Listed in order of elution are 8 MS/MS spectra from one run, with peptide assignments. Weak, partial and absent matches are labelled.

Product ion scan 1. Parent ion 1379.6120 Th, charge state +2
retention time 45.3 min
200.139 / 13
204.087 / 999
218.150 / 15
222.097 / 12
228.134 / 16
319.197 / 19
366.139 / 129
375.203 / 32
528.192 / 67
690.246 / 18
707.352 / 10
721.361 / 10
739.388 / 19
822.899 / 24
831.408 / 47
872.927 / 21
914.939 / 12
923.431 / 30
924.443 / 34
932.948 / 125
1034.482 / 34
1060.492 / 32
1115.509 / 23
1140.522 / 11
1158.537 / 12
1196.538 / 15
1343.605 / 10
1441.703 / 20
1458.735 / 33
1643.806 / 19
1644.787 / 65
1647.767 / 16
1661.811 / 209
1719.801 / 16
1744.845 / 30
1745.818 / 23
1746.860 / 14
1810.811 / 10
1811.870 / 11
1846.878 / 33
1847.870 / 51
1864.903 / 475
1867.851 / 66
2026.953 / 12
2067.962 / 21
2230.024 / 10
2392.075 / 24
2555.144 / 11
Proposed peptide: no peptide assigned

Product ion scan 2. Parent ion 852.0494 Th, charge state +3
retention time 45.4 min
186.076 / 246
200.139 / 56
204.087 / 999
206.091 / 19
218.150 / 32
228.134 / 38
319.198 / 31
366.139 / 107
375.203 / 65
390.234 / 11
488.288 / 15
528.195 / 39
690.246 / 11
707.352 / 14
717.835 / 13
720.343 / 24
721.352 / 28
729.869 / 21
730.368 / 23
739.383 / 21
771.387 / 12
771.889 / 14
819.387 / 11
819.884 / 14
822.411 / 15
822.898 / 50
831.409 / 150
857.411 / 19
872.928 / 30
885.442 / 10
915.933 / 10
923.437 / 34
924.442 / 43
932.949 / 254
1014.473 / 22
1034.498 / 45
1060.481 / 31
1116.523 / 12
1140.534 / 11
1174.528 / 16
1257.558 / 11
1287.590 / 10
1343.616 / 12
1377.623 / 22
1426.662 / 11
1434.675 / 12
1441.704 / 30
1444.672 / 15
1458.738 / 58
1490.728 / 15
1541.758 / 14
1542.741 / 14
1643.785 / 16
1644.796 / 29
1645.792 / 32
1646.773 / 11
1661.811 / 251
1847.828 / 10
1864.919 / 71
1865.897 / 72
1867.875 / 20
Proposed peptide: NLFLNHSENATAK, carrying an N-glycan of composition HexNAc3Hex3 (+1095.397 Da) at an undetermined site
Certainty: 0.90
Peak identities:
218.150 y2
319.198 y3
390.234 y4
857.411 y8
228.134 b2
375.203 b3
488.288 b4
739.383 b6
1140.534 b10
200.139 a2
186.076 HexNAc-H2O oxonium
204.087 HexNAc oxonium
366.139 HexHexNAc oxonium
528.195 Hex2HexNAc oxonium
729.869 Y0²⁺
831.409 Y1²⁺
932.949 Y2²⁺
1458.738 Y0
1661.811 Y1
730.368 Y0²⁺ iso1

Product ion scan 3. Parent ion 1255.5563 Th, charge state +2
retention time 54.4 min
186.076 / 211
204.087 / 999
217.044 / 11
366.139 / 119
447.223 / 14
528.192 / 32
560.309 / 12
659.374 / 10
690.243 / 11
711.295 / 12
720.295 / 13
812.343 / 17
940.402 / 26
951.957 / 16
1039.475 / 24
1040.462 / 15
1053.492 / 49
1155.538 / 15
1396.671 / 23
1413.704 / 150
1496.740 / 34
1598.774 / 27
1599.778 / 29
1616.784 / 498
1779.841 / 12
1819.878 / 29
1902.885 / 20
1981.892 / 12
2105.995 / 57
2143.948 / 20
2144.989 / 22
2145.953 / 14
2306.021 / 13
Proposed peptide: unidentified

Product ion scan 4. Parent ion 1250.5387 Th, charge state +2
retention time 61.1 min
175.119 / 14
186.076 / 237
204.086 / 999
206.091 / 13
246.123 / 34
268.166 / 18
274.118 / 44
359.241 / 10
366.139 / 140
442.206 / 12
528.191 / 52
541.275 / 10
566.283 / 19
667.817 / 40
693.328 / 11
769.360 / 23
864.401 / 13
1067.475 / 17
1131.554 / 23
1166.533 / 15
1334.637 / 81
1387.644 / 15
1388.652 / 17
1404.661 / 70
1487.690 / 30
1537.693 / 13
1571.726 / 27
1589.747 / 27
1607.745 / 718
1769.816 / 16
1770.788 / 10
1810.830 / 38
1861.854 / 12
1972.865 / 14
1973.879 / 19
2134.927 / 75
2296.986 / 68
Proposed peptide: SWPAVGN[Glycan:HexNAc3Hex3]C[Carbamidomethyl]SSALR
Certainty: 0.90
PTMs: an N-glycan of composition HexNAc3Hex3 on N7 and carbamidomethylation on C8
Matched intensity: 88%
Peak identities:
175.119 y1
359.241 y3
693.328 y6
864.401 y8
1131.554 y11
566.283 y11²⁺
274.118 b2
442.206 b4
541.275 b5
246.123 a2
186.076 HexNAc-H2O oxonium
204.086 HexNAc oxonium
366.139 HexHexNAc oxonium
528.191 Hex2HexNAc oxonium
1404.661 Y0
1607.745 Y1
1810.830 Y2
1972.865 Y3
2134.927 Y4
2296.986 Y5
268.166 internal PAV
1973.879 Y3 iso1

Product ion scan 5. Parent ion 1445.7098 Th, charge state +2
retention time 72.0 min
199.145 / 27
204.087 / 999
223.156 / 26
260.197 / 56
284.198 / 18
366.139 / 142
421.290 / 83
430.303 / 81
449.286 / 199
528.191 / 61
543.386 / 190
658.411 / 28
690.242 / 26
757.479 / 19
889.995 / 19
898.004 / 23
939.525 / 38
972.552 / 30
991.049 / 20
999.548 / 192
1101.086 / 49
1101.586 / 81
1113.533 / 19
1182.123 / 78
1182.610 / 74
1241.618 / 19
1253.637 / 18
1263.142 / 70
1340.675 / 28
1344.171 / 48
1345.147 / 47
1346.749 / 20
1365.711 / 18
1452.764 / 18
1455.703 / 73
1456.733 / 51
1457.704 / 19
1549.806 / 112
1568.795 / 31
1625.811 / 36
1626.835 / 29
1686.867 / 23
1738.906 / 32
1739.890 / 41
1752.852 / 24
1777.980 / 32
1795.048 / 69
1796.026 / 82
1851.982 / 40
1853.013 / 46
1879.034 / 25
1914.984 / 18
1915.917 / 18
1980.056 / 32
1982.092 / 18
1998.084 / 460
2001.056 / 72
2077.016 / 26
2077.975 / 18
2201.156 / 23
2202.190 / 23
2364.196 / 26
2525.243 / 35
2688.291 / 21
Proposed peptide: VVLHPN[Glycan:HexNAc3Hex3]YSQVDIGLIK
Certainty: 0.90
PTMs: an N-glycan of composition HexNAc3Hex3 on N6
Matched intensity: 68%
Peak identities:
260.197 y2
430.303 y4
543.386 y5
658.411 y6
757.479 y7
1346.749 y12
199.145 b2
449.286 b4
1365.711 b12
421.290 a4
204.087 HexNAc oxonium
366.139 HexHexNAc oxonium
528.191 Hex2HexNAc oxonium
898.004 Y0²⁺
999.548 Y1²⁺
1101.086 Y2²⁺
1182.123 Y3²⁺
1263.142 Y4²⁺
1344.171 Y5²⁺
1998.084 Y1
2201.156 Y2
2525.243 Y4
284.198 internal IGL
1101.586 Y2²⁺ iso1

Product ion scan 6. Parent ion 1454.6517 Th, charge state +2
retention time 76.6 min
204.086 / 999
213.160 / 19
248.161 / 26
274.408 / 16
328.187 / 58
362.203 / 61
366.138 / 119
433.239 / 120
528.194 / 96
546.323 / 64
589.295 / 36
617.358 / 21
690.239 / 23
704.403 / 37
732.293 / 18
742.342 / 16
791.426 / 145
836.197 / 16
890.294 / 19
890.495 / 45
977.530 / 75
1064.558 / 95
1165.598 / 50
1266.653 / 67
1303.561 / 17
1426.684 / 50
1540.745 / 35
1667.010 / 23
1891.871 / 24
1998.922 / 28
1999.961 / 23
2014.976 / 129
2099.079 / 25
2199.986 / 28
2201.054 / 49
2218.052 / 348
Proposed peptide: VIDFN[Glycan:HexNAc2Hex3]C[Carbamidomethyl]TTSSVSSALANTK with an M+1 precursor
Certainty: 0.90
PTMs: an N-glycan of composition HexNAc2Hex3 on N5 and carbamidomethylation on C6
Matched intensity: 90%
Peak identities:
248.161 y2
362.203 y3
433.239 y4
546.323 y5
617.358 y6
704.403 y7
791.426 y8
890.495 y9
977.530 y10
1064.558 y11
1165.598 y12
1266.653 y13
1426.684 y14
1540.745 y15
213.160 b2
328.187 b3
589.295 b5
732.293 b6-NH3
204.086 HexNAc oxonium
366.138 HexHexNAc oxonium
528.194 Hex2HexNAc oxonium
2014.976 Y0
2218.052 Y1

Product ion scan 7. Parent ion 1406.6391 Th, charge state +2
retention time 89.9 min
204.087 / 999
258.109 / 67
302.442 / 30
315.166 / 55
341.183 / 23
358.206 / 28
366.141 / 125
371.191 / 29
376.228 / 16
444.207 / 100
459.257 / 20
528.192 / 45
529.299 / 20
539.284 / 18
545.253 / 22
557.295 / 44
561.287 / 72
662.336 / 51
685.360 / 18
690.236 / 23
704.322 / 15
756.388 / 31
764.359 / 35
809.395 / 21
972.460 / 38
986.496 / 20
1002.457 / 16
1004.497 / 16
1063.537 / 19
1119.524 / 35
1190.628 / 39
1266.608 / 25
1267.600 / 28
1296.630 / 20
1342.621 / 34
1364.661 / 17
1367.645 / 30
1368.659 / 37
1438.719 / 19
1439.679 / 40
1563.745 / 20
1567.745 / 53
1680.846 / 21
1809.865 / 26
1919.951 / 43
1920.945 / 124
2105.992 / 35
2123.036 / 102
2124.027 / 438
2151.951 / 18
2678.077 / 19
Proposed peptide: SVQEIQATFFYFTPN[Glycan:HexNAc2Hex3]K
Certainty: 0.90
PTMs: an N-glycan of composition HexNAc2Hex3 on N15
Matched intensity: 57%
Peak identities:
358.206 y3
459.257 y4
1063.537 y8
315.166 b3
444.207 b4
557.295 b5
685.360 b6
756.388 b7
1004.497 b9
341.183 y3-NH3
539.284 b5-H2O
986.496 b9-H2O
1296.630 b11-H2O
529.299 a5
204.087 HexNAc oxonium
366.141 HexHexNAc oxonium
528.192 Hex2HexNAc oxonium
1919.951 Y0
2123.036 Y1
258.109 internal QE
371.191 internal QEI

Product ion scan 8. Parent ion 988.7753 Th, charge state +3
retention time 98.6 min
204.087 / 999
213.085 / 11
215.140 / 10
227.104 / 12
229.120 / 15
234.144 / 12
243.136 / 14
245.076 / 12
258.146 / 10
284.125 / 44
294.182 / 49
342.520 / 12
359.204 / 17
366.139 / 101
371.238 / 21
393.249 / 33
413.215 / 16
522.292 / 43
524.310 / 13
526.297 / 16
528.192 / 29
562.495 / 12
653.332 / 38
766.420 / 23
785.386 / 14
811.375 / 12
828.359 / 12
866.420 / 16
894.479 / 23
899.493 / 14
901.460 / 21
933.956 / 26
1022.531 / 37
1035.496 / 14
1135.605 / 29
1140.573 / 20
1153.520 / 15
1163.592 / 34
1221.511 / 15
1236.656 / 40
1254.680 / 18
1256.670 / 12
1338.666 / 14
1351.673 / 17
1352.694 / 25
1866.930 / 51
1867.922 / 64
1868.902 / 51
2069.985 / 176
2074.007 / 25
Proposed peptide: LGAC[Carbamidomethyl]N[Glycan:HexNAc3Hex3]DTLQQLMEVFK with an M+2 precursor
Certainty: 0.90
PTMs: carbamidomethylation on C4 and an N-glycan of composition HexNAc3Hex3 on N5
Matched intensity: 78%
Peak identities:
294.182 y2
393.249 y3
522.292 y4
653.332 y5
766.420 y6
894.479 y7
1022.531 y8
1135.605 y9
1236.656 y10
1351.673 y11
828.359 b8-NH3
204.087 HexNAc oxonium
366.139 HexHexNAc oxonium
528.192 Hex2HexNAc oxonium
933.956 Y0²⁺
1035.496 Y1²⁺
1866.930 Y0
2069.985 Y1
215.140 internal TL
229.120 internal EV
1867.922 Y0 iso1

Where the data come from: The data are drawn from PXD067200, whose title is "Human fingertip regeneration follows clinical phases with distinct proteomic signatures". Origin (species): Homo sapiens. Recorded for this sample: material: wound fluid; clinical group: fingertip amputation wound; treatment: silicone finger cap. The digest was prepared with trypsin. Recorded on Q Exactive HF.